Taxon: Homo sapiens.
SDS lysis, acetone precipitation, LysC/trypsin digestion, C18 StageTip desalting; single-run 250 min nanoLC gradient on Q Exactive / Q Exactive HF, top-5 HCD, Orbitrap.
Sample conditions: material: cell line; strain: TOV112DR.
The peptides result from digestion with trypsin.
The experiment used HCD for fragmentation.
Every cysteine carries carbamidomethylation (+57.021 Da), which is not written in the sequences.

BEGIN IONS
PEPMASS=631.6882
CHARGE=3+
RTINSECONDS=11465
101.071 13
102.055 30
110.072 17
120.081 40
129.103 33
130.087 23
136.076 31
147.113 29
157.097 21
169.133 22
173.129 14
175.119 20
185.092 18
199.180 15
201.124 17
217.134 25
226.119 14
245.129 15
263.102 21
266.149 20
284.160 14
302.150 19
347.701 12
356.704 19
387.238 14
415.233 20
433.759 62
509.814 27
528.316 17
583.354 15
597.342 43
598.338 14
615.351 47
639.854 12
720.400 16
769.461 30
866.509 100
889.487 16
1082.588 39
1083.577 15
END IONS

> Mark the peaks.
102.055 [imm(E)] | 110.072 [imm(H)] | 120.081 [imm(F)] | 129.103 [y1-H2O] | 130.087 [y1-NH3] | 147.113 [y1] | 157.097 [SP-CO internal] | 173.129 [LS-CO internal] | 185.092 [SP internal] | 201.124 [LS internal] | 217.134 [a2] | 245.129 [b2] | 266.149 [SPV-H2O internal] | 284.160 [SPV internal] | 302.150 [b3] | 387.238 [a4] | 415.233 [b4] | 433.759 [y8^2] | 528.316 [b5] | 583.354 [y5] | 597.342 [b6-H2O] | 615.351 [b6] | 639.854 [y12^2] | 769.461 [y7] | 866.509 [y8] | 889.487 [y17-H2O^2] | 1082.588 [y10]

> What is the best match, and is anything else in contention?
PFGILSPVSEPSVSHLVK
Reliability: confident, 99%
Other contenders: none

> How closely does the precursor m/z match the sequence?
Compared with the calculated m/z (631.6875), the error amounts to +1.1 ppm.

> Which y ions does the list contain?
y1, y5, y7, y8, y10 and y12.

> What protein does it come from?
Centrosomal protein of 192 kDa (CEP192, Q8TEP8), residues 2245 to 2262.